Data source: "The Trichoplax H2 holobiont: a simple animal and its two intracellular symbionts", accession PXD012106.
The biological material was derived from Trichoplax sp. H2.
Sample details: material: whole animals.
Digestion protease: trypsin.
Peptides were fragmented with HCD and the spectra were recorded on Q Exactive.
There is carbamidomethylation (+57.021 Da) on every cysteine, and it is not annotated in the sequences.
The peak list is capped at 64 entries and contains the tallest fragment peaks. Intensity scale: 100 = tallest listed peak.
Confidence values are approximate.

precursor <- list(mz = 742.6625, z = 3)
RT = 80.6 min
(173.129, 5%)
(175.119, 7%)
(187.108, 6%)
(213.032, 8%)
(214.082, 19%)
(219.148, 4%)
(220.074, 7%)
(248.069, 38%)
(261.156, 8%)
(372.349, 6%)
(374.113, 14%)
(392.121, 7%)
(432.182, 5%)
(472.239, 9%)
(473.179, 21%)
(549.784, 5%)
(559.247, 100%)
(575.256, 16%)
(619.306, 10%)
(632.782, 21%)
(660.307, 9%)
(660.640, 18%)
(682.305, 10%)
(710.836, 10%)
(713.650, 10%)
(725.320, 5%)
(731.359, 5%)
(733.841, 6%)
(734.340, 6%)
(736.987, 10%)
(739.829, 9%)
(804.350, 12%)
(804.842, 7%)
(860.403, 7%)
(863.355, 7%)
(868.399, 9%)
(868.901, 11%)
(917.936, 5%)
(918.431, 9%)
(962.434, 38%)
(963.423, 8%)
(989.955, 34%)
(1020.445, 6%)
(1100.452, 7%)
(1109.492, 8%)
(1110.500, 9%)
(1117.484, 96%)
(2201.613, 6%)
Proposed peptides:
1) SCGSVKEDVFPCERPGCGGK - near certain, 99%
Mods: only the fixed ones
Calculated monoisotopic mass: 2224.9664 Da
Explained intensity: 84%
Bond coverage: 14 of 19
Precursor neutral mass: 2224.966 Da
Order not fixed by the main ion series: G3-S4, P15-C17, G18-K20
Assignments: y2-NH3 = 187.108, a2 = 220.074, b2 = 248.069, y3 = 261.156, b4-H2O = 374.113, b4 = 392.121, b8++ = 432.182, int(VKED) = 472.239, b5-H2O = 473.179, y10++ = 559.247, y6 = 575.256, y11++ = 632.782, y18+++ = 660.307, y18+++ isotope = 660.640, y12++ = 682.305, y19+++ = 713.650, y7 = 731.359, prec-NH3+++ = 736.987, y13++ = 739.829, y14++ = 804.350, y8 = 860.403, b8 = 863.355, y15++ = 868.399, y15++ isotope = 868.901, y16++ = 917.936, y16++ isotope = 918.431, b9 = 962.434, y18++ = 989.955, y9 = 1020.445, y10-NH3 = 1100.452, b10 = 1109.492, b10 isotope = 1110.500, y10 = 1117.484